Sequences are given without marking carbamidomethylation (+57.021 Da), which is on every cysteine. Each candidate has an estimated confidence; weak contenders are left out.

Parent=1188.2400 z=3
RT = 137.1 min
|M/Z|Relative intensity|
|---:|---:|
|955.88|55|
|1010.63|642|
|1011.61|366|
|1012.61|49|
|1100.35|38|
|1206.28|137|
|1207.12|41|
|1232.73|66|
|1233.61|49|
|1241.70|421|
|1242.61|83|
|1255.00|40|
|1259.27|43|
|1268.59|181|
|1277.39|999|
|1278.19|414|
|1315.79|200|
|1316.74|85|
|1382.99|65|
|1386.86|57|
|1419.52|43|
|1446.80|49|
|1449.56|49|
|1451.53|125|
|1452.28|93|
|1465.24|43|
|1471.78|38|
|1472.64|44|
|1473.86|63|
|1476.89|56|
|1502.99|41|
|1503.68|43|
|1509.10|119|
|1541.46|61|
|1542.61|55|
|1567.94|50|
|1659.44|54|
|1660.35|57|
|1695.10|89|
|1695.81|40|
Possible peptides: unidentified
Neutral mass: 3561.698 Da

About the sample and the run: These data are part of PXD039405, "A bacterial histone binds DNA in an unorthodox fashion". The proteins had been digested by trypsin. Fragmented using CID. Expect fragment mass errors of up to 0.5 m/z.